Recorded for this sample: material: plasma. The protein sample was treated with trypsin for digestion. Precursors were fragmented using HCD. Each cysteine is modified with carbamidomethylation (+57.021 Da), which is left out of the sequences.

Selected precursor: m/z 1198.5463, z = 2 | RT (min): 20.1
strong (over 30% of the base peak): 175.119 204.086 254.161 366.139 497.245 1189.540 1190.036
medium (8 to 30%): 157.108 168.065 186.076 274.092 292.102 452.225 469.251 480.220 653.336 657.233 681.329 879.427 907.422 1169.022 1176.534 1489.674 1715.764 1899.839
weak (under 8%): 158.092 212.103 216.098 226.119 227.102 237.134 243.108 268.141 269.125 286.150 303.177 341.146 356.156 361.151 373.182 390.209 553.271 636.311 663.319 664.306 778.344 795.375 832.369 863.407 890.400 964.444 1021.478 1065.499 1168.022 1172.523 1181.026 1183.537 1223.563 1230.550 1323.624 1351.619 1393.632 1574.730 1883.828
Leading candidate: RPGGEPSPEGTTGQSYNQYSQR, probability 0.99
Modified residues: none
Theoretical neutral mass: 2395.0789 Da
Precursor error: -0.3 ppm
Matched intensity: 63%
Bond coverage: 15 of 21
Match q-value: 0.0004
Observed mass: 2395.078 Da
Order not fixed by the main ion series: R1-P2, G3-E5, P6-S7, P8-E9, S15-Y16
Fragment assignments:
m/z 175.119: y1
m/z 303.177: y2
m/z 390.209: y3
m/z 553.271: y4
m/z 795.375: y6
m/z 1230.550: y10
m/z 1489.674: y13
m/z 1899.839: y17
m/z 254.161: b2
m/z 497.245: b5
m/z 681.329: b7
m/z 907.422: b9
m/z 964.444: b10
m/z 1065.499: b11
m/z 1223.563: b13
m/z 1351.619: b14
m/z 1715.764: b17
m/z 157.108: y1-H2O
m/z 158.092: y1-NH3
m/z 286.150: y2-NH3
m/z 373.182: y3-NH3
m/z 778.344: y6-NH3
m/z 237.134: b2-NH3
m/z 480.220: b5-NH3
m/z 663.319: b7-H2O
m/z 664.306: b7-NH3
m/z 890.400: b9-NH3
m/z 469.251: a5
m/z 653.336: a7
m/z 879.427: a9
m/z 1323.624: a14
m/z 1189.540: precursor-H2O 2+
m/z 1190.036: precursor-NH3 2+
m/z 212.103: internal-PGG
m/z 216.098: internal-QS
m/z 227.102: internal-EP
m/z 243.108: internal-NQ
m/z 341.146: internal-PGGE